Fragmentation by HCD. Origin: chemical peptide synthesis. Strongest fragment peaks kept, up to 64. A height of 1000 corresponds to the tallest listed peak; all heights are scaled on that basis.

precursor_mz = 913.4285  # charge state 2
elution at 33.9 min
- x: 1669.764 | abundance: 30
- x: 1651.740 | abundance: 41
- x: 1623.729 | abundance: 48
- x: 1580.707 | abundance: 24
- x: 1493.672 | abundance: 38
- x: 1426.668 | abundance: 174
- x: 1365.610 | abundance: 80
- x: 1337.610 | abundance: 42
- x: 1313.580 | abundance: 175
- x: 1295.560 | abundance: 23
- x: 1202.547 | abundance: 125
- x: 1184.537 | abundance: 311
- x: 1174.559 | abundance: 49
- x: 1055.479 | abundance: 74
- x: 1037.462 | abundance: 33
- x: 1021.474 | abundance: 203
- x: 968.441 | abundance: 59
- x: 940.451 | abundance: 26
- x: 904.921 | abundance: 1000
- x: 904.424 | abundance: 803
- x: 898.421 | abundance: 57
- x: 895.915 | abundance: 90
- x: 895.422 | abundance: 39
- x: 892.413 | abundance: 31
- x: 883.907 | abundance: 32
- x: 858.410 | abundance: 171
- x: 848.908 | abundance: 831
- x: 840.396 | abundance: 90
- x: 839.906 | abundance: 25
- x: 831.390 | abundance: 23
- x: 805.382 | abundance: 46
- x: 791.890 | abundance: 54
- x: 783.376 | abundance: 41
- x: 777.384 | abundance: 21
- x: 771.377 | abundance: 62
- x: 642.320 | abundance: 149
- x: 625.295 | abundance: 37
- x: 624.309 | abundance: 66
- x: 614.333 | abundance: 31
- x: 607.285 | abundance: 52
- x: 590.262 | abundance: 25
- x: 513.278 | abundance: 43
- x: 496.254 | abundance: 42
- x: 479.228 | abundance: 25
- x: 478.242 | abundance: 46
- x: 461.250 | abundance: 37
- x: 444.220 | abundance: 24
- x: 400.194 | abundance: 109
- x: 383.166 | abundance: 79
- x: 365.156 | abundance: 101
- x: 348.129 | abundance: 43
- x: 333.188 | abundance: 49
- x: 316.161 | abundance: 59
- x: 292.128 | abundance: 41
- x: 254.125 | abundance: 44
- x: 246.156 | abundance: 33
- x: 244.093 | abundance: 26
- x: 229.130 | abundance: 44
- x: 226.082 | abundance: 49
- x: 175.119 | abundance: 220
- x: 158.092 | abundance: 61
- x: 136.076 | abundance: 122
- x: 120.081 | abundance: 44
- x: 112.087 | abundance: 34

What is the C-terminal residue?
Residue: arginine (R).

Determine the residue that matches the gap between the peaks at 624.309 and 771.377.
The interval measures 147.068 and matches phenylalanine (F), residue mass 147.068.

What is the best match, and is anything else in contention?
1. ENRLEYYSFYQSAR, very strong

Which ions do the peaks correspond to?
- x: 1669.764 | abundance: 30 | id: unassigned
- x: 1651.740 | abundance: 41 | id: b13
- x: 1623.729 | abundance: 48 | id: unassigned
- x: 1580.707 | abundance: 24 | id: b12
- x: 1493.672 | abundance: 38 | id: b11
- x: 1426.668 | abundance: 174 | id: y11
- x: 1365.610 | abundance: 80 | id: b10
- x: 1337.610 | abundance: 42 | id: a10
- x: 1313.580 | abundance: 175 | id: y10
- x: 1295.560 | abundance: 23 | id: y10-18
- x: 1202.547 | abundance: 125 | id: b9
- x: 1184.537 | abundance: 311 | id: y9
- x: 1174.559 | abundance: 49 | id: a9
- x: 1055.479 | abundance: 74 | id: b8
- x: 1037.462 | abundance: 33 | id: b8-18
- x: 1021.474 | abundance: 203 | id: y8
- x: 968.441 | abundance: 59 | id: b7
- x: 940.451 | abundance: 26 | id: a7
- x: 904.921 | abundance: 1000 | id: p-17^2
- x: 904.424 | abundance: 803 | id: p-18^2
- x: 898.421 | abundance: 57 | id: unassigned
- x: 895.915 | abundance: 90 | id: unassigned
- x: 895.422 | abundance: 39 | id: unassigned
- x: 892.413 | abundance: 31 | id: unassigned
- x: 883.907 | abundance: 32 | id: unassigned
- x: 858.410 | abundance: 171 | id: y7
- x: 848.908 | abundance: 831 | id: y13^2
- x: 840.396 | abundance: 90 | id: y7-18
- x: 839.906 | abundance: 25 | id: y13-18^2
- x: 831.390 | abundance: 23 | id: unassigned
- x: 805.382 | abundance: 46 | id: b6
- x: 791.890 | abundance: 54 | id: y12^2
- x: 783.376 | abundance: 41 | id: y12-17^2
- x: 777.384 | abundance: 21 | id: a6
- x: 771.377 | abundance: 62 | id: y6
- x: 642.320 | abundance: 149 | id: b5
- x: 625.295 | abundance: 37 | id: b5-17
- x: 624.309 | abundance: 66 | id: y5
- x: 614.333 | abundance: 31 | id: unassigned
- x: 607.285 | abundance: 52 | id: y5-17
- x: 590.262 | abundance: 25 | id: unassigned
- x: 513.278 | abundance: 43 | id: b4
- x: 496.254 | abundance: 42 | id: b4-17
- x: 479.228 | abundance: 25 | id: unassigned
- x: 478.242 | abundance: 46 | id: unassigned
- x: 461.250 | abundance: 37 | id: y4
- x: 444.220 | abundance: 24 | id: y4-17
- x: 400.194 | abundance: 109 | id: b3
- x: 383.166 | abundance: 79 | id: b3-17
- x: 365.156 | abundance: 101 | id: unassigned
- x: 348.129 | abundance: 43 | id: unassigned
- x: 333.188 | abundance: 49 | id: y3
- x: 316.161 | abundance: 59 | id: y3-17
- x: 292.128 | abundance: 41 | id: int. YQ
- x: 254.125 | abundance: 44 | id: unassigned
- x: 246.156 | abundance: 33 | id: y2
- x: 244.093 | abundance: 26 | id: b2
- x: 229.130 | abundance: 44 | id: y2-17
- x: 226.082 | abundance: 49 | id: b2-18
- x: 175.119 | abundance: 220 | id: y1
- x: 158.092 | abundance: 61 | id: y1-17
- x: 136.076 | abundance: 122 | id: immonium Y
- x: 120.081 | abundance: 44 | id: immonium F
- x: 112.087 | abundance: 34 | id: immonium R-17

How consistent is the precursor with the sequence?
A theoretical m/z of 913.4288 puts the error at -0.4 ppm.

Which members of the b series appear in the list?
b2, b3, b4, b5, b6, b7, b8, b9, b10, b11, b12 and b13.

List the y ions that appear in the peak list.
y1, y2, y3, y4, y5, y6, y7, y8, y9, y10, y11, y12 and y13.